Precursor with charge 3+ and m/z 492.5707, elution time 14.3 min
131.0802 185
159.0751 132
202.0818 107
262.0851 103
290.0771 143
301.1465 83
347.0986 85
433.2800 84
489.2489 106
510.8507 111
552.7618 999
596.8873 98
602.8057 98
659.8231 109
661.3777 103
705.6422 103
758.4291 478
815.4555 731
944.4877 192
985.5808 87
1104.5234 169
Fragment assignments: 661.38 -> y6 | 758.43 -> y7 +P | 815.46 -> y8 +G | 944.49 -> y9 +E | 1104.52 -> y10 +C[+57.0215] | 552.76 -> y10++ | 159.08 -> b2 +AS | 131.08 -> a2 | 202.08 -> int SGG | 262.09 -> int C[+57.0215]E-CO | 290.08 -> int C[+57.0215]E | 347.10 -> int C[+57.0215]EG
Peptide matches:
#1 ASGGVC[+57.0215]EGPPRGKGF - strong, 90%
Mods: carbamidomethylation on C6
Elemental formula: C62H98N20O20S
Precursor error: -5.7 ppm
Explained intensity: 80%
Backbone bonds with an ion: 6 of 14
Protein: ADAMTS-like protein 2 (Adamtsl2, Q7TSK7)
Observed mass: 1474.690 Da

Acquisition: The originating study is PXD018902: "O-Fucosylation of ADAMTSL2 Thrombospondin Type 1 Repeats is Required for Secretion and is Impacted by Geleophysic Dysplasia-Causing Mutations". Organism: Mus musculus. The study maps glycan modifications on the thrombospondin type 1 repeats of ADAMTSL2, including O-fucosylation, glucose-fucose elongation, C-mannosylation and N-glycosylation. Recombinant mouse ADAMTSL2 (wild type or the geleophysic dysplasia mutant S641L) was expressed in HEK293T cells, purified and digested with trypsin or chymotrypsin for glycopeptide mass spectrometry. Recorded for this sample: strain: HEK293T (expression host); material: purified recombinant ADAMTSL2-Myc-6xHis protein. The digest was prepared with chymotrypsin. Note that the data were acquired on Q Exactive with HCD fragmentation.